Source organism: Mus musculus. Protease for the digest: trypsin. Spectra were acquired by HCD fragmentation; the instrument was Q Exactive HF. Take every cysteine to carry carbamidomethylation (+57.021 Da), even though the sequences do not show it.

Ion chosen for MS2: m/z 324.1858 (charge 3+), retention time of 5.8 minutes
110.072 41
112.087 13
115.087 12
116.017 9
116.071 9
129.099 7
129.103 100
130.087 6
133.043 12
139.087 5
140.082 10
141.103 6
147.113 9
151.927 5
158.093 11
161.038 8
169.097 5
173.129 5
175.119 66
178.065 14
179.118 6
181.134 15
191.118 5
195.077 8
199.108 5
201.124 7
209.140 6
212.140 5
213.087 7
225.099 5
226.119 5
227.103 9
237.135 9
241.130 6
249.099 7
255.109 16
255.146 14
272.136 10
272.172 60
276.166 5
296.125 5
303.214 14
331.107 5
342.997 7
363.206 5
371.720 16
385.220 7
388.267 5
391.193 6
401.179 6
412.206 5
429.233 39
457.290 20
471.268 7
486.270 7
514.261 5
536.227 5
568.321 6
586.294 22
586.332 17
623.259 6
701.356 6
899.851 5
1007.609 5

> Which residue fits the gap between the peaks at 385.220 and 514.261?
For a gap of 129.041, the match is glutamate (E), with residue mass 129.043.

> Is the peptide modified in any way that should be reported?
Modifications to report: none.

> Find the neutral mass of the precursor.
969.536 Da, from (m/z − 1.00728) × 3.

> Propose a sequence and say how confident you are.
IDREGKPR
Conf.: 99%

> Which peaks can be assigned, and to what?
ion	m/z
Imm-R-NH3	112.087
y1-NH3	158.093
y1	175.119
a2	201.124
y2-NH3	255.146
y2	272.172
y6-NH3++	363.206
y6++	371.720
b3	385.220
int DRE	401.179
y7++	429.233
y4	457.290
int REGK	471.268
a4	486.270
b4	514.261
y5-H2O	568.321
y5	586.332

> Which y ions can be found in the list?
y1, y2, y4, y5, y6 and y7.